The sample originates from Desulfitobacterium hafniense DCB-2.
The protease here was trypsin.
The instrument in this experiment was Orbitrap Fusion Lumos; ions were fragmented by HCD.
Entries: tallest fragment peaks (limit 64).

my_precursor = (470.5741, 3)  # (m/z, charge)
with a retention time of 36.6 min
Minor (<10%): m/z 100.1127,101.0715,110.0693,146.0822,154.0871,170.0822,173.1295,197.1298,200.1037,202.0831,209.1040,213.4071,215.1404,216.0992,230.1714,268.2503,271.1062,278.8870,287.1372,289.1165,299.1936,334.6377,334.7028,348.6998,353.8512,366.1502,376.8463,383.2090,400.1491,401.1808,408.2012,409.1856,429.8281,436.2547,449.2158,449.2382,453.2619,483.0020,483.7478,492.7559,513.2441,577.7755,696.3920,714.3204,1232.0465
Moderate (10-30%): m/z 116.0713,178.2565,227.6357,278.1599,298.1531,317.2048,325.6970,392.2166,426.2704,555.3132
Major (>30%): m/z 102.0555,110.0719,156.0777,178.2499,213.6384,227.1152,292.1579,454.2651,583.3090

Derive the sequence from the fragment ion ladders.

The precursor ion (m/z 470.5741, charge 3+) has a neutral mass of 1408.700 Da.

Starting from water plus a proton (19.018), the y series reads from the C-terminus:
y1 156.0777: +137.0599 = H
y2 227.1152: +71.0375 = A
y3 298.1531: +71.0379 = A
y5 513.2441: +215.0910 = tentatively N + T, or Q + S, order unknown
y7 714.3204: +201.0763 = tentatively N + S, order unknown
Spacing between the final y ion and MH+: 695.39 = a gap, left open

The b-ion series, read from the N-terminus, with a start of 1.007 (one proton):
b1 317.2048: +316.1975 = S with the terminal +229.16
b2 454.2651: +137.0603 = H
b3 583.3090: +129.0439 = E
b4 696.3920: +113.0830 = L/I

Reading, N- to C-terminus: (tmt)-SHEL{201.0763}{215.0910}AAH (unresolved stretches are given as masses). L stands for leucine or isoleucine, which have the same mass.

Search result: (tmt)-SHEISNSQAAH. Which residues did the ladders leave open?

SN weighs 201.075, for the gap of 201.0763.
SQ weighs 215.091, for the gap of 215.0910.
The whole peptide comes to 1408.690 Da, against 1408.700 measured.

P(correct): 99%
Ions assigned: 101.0715 imm. Q, 102.0555 imm. E, 110.0719 imm. H, 156.0777 y(1), 200.1037 int(QA), 202.0831 int(SN), 209.1040 y(2)-H2O, 216.0992 int(SQ), 227.1152 y(2), 227.6357 b(2)^2, 230.1714 tag ion, 271.1062 int(SNS-H2O), 287.1372 int(SQA), 289.1165 int(SNS), 292.1579 b(3)^2, 298.1531 y(3), 317.2048 b(1), 348.6998 b(4)^2, 383.2090 b(5)-H2O^2, 392.2166 b(5)^2, 401.1808 int(NSQA), 408.2012 y(4)-H2O, 409.1856 y(4)-NH3, 426.2704 a(2), 436.2547 b(2)-H2O, 449.2382 b(6)^2, 454.2651 b(2), 483.7478 b(7)-H2O^2, 492.7559 b(7)^2, 513.2441 y(5), 555.3132 a(3), 583.3090 b(3), 696.3920 b(4), 714.3204 y(7)